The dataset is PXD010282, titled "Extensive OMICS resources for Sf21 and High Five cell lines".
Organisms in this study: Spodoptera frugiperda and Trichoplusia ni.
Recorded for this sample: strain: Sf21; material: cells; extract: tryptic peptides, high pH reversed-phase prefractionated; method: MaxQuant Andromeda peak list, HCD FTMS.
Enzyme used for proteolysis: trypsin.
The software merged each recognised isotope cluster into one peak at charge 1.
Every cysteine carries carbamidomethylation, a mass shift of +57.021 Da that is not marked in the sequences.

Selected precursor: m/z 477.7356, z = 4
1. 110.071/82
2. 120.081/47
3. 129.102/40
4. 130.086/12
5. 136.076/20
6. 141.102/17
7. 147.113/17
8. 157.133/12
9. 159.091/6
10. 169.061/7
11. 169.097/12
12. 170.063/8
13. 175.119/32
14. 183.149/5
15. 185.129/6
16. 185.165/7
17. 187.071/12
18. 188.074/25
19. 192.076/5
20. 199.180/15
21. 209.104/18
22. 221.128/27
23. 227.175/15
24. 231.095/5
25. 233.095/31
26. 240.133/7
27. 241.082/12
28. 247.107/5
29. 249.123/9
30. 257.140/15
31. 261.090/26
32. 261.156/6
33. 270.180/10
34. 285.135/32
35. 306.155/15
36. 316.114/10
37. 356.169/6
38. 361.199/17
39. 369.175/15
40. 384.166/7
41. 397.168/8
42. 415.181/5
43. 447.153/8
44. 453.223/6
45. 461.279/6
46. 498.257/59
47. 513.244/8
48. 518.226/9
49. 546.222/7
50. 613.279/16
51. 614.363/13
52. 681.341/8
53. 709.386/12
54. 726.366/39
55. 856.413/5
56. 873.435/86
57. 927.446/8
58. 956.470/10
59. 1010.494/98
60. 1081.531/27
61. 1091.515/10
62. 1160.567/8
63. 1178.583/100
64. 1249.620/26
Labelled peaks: 110.071: imm. H, 120.081: imm. F, 141.102: int AP-CO, 157.133: int LA-CO, 159.091: imm. W, 169.061: int EG-H2O, 169.097: int AP, 175.119: y1, 185.129: int LA, 187.071: int EG, 209.104: int AH, 233.095: a2, 240.133: int APA, 257.140: int HF-CO, 261.090: b2, 270.180: int GVL, 285.135: int HF, 306.155: int PAH, 316.114: int EEG, 356.169: int AHF, 361.199: y2, 415.181: int EEGV, 447.153: b4, 453.223: int PAHF, 498.257: y3, 513.244: int HFLD, 518.226: a5, 546.222: b5, 613.279: y4, 726.366: y5, 856.413: y6-NH3, 873.435: y6, 1010.494: y7, 1081.531: y8, 1160.567: y9-H2O, 1178.583: y9, 1249.620: y10
Sequence: MEEGVLAPAHFLDHWR - near certain
Mods: none
Theoretical neutral mass: 1906.9148 Da
Bonds covered: 13 of 15
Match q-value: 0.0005
Protein match: E3 ubiquitin-protein ligase (LOC118271145, A0A9R0EW96)
Species: Spodoptera frugiperda
Measured neutral mass: 1906.913 Da